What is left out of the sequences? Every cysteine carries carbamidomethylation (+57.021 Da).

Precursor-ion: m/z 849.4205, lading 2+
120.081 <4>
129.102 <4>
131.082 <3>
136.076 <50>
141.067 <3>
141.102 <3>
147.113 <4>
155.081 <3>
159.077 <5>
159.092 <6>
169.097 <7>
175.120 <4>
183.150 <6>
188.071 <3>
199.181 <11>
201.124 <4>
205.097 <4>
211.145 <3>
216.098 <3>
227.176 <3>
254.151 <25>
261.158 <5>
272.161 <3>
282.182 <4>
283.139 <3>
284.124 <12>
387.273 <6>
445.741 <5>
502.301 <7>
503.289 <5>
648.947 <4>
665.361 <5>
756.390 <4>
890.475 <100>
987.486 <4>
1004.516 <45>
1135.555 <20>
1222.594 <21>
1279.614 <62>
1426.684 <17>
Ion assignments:
- y1, 175.12
- y3, 387.27
- y4, 502.30
- y5, 665.36
- y7, 890.48
- y7^2, 445.74
- y8, 1004.52
- y9, 1135.56
- y10, 1222.59
- y11, 1279.61
- y12, 1426.68
- b2, 159.08
- b3, 272.16
- y8-NH3, 987.49
- b2-H2O, 141.07
- b3-H2O, 254.15
- a2, 131.08
- internal-FG, 205.10
- immonium F, 120.08
- immonium Y, 136.08
Peptide call: GTLFGSMNPQYDIVR, probability 99%
Modified residues: none | Monoisotopic mass: 1696.8243 Da | Explained intensity: 80% | Cleavages seen: 11 of 14 | Measured neutral mass: 1696.826 Da | Order taken from the database: G1-T2, P9-Q10, I13-V14

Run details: Proteolysis was carried out with trypsin. Fragmentation by HCD; spectra measured on Q Exactive.